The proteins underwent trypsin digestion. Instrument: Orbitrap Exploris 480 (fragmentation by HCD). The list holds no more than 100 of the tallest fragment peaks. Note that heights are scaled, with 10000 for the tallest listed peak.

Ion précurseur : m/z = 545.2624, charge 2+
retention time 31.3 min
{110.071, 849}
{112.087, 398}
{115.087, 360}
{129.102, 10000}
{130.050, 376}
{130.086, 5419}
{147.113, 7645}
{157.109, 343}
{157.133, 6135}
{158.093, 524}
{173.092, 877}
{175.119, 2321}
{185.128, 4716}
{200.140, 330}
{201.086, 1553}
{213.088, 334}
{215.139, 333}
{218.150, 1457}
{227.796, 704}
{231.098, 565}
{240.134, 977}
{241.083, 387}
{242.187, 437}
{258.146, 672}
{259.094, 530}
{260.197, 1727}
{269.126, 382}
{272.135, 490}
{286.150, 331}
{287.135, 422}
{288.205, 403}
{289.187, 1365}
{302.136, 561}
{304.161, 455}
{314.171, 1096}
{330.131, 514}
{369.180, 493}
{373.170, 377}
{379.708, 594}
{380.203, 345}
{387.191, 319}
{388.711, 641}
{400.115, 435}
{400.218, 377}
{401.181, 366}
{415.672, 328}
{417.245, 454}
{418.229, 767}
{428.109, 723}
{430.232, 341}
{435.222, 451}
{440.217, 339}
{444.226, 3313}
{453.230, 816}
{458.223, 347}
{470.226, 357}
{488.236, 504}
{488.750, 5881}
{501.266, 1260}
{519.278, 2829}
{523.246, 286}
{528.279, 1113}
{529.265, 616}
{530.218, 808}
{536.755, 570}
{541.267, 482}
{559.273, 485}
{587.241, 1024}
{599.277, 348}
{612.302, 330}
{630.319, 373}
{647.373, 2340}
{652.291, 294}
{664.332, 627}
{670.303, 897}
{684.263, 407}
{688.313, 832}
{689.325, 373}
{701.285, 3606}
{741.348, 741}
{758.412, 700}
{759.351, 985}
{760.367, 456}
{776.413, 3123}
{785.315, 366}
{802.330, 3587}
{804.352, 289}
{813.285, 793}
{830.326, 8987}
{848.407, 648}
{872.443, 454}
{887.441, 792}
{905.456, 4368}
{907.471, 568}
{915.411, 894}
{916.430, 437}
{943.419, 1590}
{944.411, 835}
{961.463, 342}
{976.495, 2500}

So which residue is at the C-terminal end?
Lysine, K.

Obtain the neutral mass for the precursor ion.
From (m/z − 1.00728) × 2 we get 1088.510 Da.

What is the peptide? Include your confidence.
RDEEGNEIK
Certainty: 99%
Lower-ranked matches: none

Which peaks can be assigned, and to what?
112.087 imm(R-NH3), 129.102 y1-H2O, 130.086 y1-NH3, 147.113 y1, 242.187 y2-H2O, 260.197 y2, 272.135 b2, 401.181 b3, 415.672 b7²⁺, 530.218 b4, 536.755 p-NH3²⁺, 587.241 b5, 684.263 b6-NH3, 701.285 b6, 802.330 a7, 830.326 b7, 915.411 y8-H2O, 943.419 b8
Probable co-eluting peptide: LAEEKTEAAK (2+, m/z 545.29): 185.128 b2, 218.150 y2, 289.187 y3, 314.171 b3, 418.229 y4, 519.278 y5, 647.373 y6, 776.413 y7, 905.456 y8, 976.495 y9